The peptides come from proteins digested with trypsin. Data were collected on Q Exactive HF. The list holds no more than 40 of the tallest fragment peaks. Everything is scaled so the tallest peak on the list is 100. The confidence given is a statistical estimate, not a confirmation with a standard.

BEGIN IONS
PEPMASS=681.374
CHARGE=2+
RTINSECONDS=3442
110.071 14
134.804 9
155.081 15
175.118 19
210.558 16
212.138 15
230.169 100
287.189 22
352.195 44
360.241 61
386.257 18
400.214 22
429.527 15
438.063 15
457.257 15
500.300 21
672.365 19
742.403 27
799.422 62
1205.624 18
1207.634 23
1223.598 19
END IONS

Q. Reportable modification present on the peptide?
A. Yep: a TMT 6/10/11-plex tag on the N-terminus.

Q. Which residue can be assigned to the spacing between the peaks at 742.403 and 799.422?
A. Here the gap is 57.019, a match for glycine (G) with its residue mass of 57.021.

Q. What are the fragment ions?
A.
| m/z | ion |
|---|---|
| 175.118 | y1 +R |
| 287.189 | b1 +(+229.16)-G |
| 386.257 | b2 +V |
| 500.300 | b4 +GG |
| 742.403 | b7 +GGQ |
| 799.422 | b8 +G |
| 352.195 | y3-NH3 |
| 672.365 | precursor-H2O++ |
| 230.169 | intact tag |

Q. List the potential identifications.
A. (+229.16)-GVGGGGQGPPPPR [99%]

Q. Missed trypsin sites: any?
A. No missed sites.

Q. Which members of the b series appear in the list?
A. b1, b2, b4, b7 and b8.

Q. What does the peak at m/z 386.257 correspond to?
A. The annotation at m/z 386.257 is b2, which stands for the first 2 residues (GV), charge 1+.

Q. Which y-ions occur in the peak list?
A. y1.